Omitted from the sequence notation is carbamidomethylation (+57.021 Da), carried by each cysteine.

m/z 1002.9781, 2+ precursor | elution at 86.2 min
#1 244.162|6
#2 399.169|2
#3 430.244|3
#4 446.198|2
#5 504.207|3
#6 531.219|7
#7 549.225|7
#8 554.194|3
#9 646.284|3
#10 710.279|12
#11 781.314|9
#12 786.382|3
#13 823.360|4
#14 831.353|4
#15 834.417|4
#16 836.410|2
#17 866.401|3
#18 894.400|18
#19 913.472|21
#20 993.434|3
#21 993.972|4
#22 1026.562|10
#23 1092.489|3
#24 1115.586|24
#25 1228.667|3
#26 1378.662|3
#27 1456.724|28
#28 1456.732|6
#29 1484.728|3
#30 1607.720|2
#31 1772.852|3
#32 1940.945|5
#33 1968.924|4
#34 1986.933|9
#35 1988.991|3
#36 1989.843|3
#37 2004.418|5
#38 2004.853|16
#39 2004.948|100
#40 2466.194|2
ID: MTTTNPWM[+15.9949]LPSDLAWPK - confident, 99%
Precursor mass error: -3.4 ppm
Backbone bonds with an ion: 8 of 16
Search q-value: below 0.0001
Source protein: Phosphatidylcholine-sterol acyltransferase (lcat, A0A8D0DI92)
Position in protein: 268-284
Residues whose order the peaks leave open: M1-T2, T4-N5, W7-M8, P10-A14, P16-K17
Peaks accounted for: 2004.95 [prec], 913.47 [y8], 1026.56 [y9], 531.22 [b5-H2O], 549.23 [b5], 244.16 [y2], 1456.73 [y12], 993.97 [prec-H2O^2], 1092.49 [b9], 430.24 [y3], 1772.85 [y15], 646.28 [b6], 836.41 [y14^2]

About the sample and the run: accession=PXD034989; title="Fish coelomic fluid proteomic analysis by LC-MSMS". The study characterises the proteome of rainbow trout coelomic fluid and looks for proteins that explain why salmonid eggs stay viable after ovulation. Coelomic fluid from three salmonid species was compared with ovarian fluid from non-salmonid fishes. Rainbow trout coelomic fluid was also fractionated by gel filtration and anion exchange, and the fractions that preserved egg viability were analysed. Proteins were digested with trypsin. MS used: timsTOF Pro.